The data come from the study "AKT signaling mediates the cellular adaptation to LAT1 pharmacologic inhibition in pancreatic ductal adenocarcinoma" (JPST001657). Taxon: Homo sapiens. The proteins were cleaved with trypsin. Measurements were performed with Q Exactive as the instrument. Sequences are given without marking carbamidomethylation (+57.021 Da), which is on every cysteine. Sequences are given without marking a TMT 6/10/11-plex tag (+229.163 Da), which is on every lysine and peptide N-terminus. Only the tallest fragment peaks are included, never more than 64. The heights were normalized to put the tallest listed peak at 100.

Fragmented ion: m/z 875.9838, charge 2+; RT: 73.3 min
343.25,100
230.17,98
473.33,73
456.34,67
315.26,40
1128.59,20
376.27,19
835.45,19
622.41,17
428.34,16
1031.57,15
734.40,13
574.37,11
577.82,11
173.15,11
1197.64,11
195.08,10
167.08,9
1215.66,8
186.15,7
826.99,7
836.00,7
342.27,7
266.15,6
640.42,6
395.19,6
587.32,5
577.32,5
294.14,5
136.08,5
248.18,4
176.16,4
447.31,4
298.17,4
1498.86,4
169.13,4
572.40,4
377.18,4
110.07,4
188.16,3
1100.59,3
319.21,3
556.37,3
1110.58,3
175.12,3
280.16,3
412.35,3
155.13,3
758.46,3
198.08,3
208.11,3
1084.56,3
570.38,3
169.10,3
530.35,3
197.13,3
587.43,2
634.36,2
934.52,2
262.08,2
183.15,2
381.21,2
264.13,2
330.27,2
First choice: LLPS(+79.97)PVTCTPK (almost certain, 99%)
Modified residues: phosphorylation on S4; Theoretical neutral mass: 1749.9506 Da; Matched intensity: 72%; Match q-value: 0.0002; From protein: Zinc finger protein 692 (ZNF692, Q9BU19); Protein's organism: Homo sapiens; Neutral mass: 1749.953 Da
Annotated peaks:
343.25,100 <b1>
230.17,98 <intact tag>
473.33,73 <y2>
456.34,67 <b2>
315.26,40 <a1>
1128.59,20 <?>
376.27,19 <y1>
835.45,19 <y5>
622.41,17 <b4-H3PO4>
428.34,16 <a2>
1031.57,15 <y7>
734.40,13 <y4>
574.37,11 <y3>
577.82,11 <?>
173.15,11 <?>
1197.64,11 <y9-H3PO4>
195.08,10 <?>
167.08,9 <?>
1215.66,8 <?>
186.15,7 <?>
826.99,7 <parent-H3PO4++>
836.00,7 <?>
342.27,7 <?>
266.15,6 <?>
640.42,6 <?>
395.19,6 <?>
587.32,5 <?>
577.32,5 <?>
294.14,5 <?>
136.08,5 <?>
248.18,4 <?>
176.16,4 <?>
447.31,4 <?>
298.17,4 <int(PVT)>
1498.86,4 <?>
169.13,4 <int(PV-CO)>
572.40,4 <?>
377.18,4 <?>
110.07,4 <?>
188.16,3 <?>
1100.59,3 <y8-H3PO4>
319.21,3 <?>
556.37,3 <y3-H2O>
1110.58,3 <?>
175.12,3 <?>
280.16,3 <int(PVT-H2O)>
412.35,3 <?>
155.13,3 <?>
758.46,3 <?>
198.08,3 <?>
208.11,3 <?>
1084.56,3 <?>
570.38,3 <?>
169.10,3 <?>
530.35,3 <?>
197.13,3 <int(PV)>
587.43,2 <?>
634.36,2 <?>
934.52,2 <y6>
262.08,2 <int(TC)>
183.15,2 <?>
381.21,2 <?>
264.13,2 <?>
330.27,2 <?>